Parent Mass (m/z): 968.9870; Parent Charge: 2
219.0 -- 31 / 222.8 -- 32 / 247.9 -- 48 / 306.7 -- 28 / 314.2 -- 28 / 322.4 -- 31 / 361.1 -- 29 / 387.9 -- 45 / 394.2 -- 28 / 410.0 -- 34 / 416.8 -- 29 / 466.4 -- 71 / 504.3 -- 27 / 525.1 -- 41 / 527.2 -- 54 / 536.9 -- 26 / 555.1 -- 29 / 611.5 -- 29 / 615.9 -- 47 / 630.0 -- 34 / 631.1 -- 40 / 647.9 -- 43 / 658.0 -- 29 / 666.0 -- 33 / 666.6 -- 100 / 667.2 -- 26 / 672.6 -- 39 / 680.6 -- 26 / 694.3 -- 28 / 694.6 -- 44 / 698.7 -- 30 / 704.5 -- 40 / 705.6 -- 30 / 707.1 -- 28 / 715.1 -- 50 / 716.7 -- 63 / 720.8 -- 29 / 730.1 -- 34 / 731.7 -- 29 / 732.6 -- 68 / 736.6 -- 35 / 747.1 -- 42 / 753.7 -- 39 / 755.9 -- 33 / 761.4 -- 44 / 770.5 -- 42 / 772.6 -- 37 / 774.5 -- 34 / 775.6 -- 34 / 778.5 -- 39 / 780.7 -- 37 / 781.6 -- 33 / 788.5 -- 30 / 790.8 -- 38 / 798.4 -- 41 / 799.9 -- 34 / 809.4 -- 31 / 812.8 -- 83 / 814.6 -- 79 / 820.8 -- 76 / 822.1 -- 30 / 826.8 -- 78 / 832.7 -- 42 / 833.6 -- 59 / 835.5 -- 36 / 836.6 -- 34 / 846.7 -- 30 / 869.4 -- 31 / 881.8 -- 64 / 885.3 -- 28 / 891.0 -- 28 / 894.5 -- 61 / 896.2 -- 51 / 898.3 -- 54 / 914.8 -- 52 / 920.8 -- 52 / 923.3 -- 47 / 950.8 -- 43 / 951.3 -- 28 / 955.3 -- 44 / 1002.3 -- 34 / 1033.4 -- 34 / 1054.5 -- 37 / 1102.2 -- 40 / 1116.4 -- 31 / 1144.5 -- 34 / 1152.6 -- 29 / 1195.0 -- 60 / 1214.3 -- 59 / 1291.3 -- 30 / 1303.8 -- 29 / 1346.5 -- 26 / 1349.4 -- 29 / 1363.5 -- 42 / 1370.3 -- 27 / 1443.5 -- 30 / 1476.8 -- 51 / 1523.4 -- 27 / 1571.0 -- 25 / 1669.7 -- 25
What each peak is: y4 = 555.1, y10 = 1214.3, y13 +EQV = 1571.0, y14 +V = 1669.7, y14(2+) = 835.5, b11 = 1152.6
Ranking:
#1 GIPVEQVAEQTTENFFK, probability 0.90
Modifications: none
Chemical formula: C87H133N21O29
Calculated monoisotopic mass: 1935.9578 Da
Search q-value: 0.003
Protein: Mg-dependent DNase (H16_A1573, Q0KBB6)
Protein's organism: Cupriavidus necator

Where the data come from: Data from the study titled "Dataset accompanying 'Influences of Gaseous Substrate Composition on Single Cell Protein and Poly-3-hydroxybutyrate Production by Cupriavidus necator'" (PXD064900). The sample originates from Cupriavidus necator H16. Recorded for this sample: strain: H16 (ATCC 17699); material: cell pellet; medium: defined minimal medium DSM 55 modified. The proteins underwent trypsin digestion. Instrument | Orbitrap Fusion Lumos. Low-resolution MS/MS; allow 0.5 m/z on fragment masses.